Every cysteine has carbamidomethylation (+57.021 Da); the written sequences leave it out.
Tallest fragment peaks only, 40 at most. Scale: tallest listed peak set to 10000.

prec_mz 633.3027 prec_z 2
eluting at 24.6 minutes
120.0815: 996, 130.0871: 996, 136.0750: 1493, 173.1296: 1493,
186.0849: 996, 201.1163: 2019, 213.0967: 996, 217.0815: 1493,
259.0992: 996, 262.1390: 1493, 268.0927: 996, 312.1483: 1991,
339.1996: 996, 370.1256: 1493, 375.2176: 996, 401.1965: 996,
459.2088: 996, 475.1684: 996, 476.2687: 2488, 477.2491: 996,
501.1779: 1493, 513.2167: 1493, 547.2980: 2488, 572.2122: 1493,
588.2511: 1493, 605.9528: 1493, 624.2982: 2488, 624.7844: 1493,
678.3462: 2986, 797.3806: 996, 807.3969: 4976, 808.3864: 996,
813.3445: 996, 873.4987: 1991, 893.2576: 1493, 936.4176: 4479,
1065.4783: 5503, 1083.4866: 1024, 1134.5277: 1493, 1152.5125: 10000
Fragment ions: 262.1390: y2; 375.2176: y3; 476.2687: y4; 547.2980: y5; 678.3462: y6; 807.3969: y7; 936.4176: y8; 1065.4783: y9; 1152.5125: y10; 459.2088: b4; 588.2511: b5; 130.0871: y1-NH3; 173.1296: a2; 624.2982: parent-H2O^2+; 624.7844: parent-NH3^2+; 217.0815: int. SE; 475.1684: int. SEEE
Match: LSEEEMATIDK (prob. 0.99)
Mods: none
Monoisotopic mass: 1264.5857 Da
Mass error: +4.1 ppm
Share of listed intensity explained: 61%
Bonds covered: 9 of 10
Neutral mass: 1264.591 Da
Order not fixed by the main ion series: D10-K11

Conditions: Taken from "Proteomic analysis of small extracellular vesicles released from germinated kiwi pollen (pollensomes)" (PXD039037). Species: Actinidia chinensis. Extracellular vesicles (pollensomes) were isolated from the medium of kiwi pollen germinated in vitro and profiled by proteomics. The aim was to characterise the vesicle proteome and its markers such as ALIX homolog. Experimental condition: material: extracellular vesicles from pollen; treatment: germinated pollen; medium: germination medium (10% sucrose, boric acid, calcium nitrate). Proteins were cut into peptides with trypsin. Spectra were acquired on TripleTOF 6600.